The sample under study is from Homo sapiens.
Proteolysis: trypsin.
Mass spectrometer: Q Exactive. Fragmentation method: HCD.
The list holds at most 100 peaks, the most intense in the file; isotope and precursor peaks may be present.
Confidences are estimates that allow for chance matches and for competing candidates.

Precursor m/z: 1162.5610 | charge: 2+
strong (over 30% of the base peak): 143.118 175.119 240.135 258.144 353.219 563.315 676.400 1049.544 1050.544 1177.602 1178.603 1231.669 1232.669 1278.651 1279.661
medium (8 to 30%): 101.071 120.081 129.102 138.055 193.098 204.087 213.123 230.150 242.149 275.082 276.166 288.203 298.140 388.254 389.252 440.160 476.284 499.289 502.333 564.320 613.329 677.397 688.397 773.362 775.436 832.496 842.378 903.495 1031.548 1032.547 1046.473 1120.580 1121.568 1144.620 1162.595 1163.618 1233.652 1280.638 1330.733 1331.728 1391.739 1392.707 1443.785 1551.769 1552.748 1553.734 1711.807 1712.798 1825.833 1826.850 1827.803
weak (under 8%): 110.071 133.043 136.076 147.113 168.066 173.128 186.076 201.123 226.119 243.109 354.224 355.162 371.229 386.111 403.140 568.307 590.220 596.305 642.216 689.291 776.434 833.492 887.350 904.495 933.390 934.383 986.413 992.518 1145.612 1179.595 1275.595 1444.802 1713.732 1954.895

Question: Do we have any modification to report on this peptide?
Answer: Yes. Reportable: carbamidomethylation on the N-terminus, carbamidomethylation on C6, carbamidomethylation on C7 and carbamidomethylation on C13.

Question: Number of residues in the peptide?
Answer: 21 residues.

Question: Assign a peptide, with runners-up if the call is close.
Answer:
* (cam)-LSLQNC(cam)C(cam)LTGAGC(cam)GVLSSTLR: 0.85

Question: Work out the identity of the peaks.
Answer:
* 175.119 = y1
* 288.203 = y2
* 389.252 = y3
* 476.284 = y4
* 563.315 = y5
* 676.400 = y6
* 832.496 = y8
* 992.518 = y9
* 1049.544 = y10
* 1120.580 = y11
* 1177.602 = y12
* 1278.651 = y13
* 1391.739 = y14
* 1551.769 = y15
* 1711.807 = y16
* 1825.833 = y17
* 258.144 = b2
* 371.229 = b3
* 499.289 = b4
* 613.329 = b5
* 773.362 = b6
* 933.390 = b7
* 1046.473 = b8
* 1275.595 = b11
* 240.135 = b2-H2O
* 353.219 = b3-H2O
* 596.305 = b5-NH3
* 143.118 = a1
* 230.150 = a2
* 173.128 = int(SL-CO)
* 201.123 = int(SL)
* 242.149 = int(LQ)
* 243.109 = int(QN)
* 275.082 = int(NC(cam))
* 403.140 = int(QNC(cam))
* 101.071 = immonium Q
* 133.043 = immonium C(cam)
* 354.224 = b3-H2O 13C
* 564.320 = y5 13C
* 677.397 = y6 13C
* 833.492 = y8 13C
* 1050.544 = y10 13C
* 1178.603 = y12 13C
* 1279.661 = y13 13C
* 1712.798 = y16 13C
* 1826.850 = y17 13C